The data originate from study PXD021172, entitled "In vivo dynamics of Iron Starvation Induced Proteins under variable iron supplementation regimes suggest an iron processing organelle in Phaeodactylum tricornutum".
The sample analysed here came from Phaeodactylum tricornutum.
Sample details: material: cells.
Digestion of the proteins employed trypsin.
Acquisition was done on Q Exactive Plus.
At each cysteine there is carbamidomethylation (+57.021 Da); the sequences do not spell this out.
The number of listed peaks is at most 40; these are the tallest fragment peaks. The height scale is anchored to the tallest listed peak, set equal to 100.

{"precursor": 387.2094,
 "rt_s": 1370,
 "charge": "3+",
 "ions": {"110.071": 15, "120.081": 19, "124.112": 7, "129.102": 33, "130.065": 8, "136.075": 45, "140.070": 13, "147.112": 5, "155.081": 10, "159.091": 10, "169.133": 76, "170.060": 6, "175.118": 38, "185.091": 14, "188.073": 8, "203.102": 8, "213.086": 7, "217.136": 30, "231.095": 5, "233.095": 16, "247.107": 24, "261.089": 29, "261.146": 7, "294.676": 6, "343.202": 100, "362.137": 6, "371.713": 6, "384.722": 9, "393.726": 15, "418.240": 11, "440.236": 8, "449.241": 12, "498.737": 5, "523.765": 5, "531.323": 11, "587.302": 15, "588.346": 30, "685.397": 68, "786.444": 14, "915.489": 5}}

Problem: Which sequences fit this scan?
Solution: LMETPGLKDR [99%]

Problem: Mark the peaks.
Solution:
mz,ion
343.202,y6²⁺
685.397,y6
175.118,y1
217.136,a2
588.346,y5
261.089,internal-ME
233.095,internal-ME-CO
393.726,y7²⁺
786.444,y7
449.241,y8-H2O²⁺
418.240,y3
531.323,y4
155.081,internal-PG
384.722,y7-H2O²⁺
203.102,internal-ET-CO
213.086,internal-ET-H2O
294.676,y5²⁺
362.137,internal-MET
231.095,internal-ET
523.765,y9²⁺
915.489,y8

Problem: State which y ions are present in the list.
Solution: y1, y3, y4, y5, y6, y7, y8 and y9.

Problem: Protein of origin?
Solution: Phosphoenolpyruvate/phosphate translocator (Tpt1, Q84XB7), residues 250 to 259.

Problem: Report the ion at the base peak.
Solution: The ion y6²⁺ gives the peak at m/z 343.202; it corresponds to the last 6 residues (PGLKDR), charge 2+.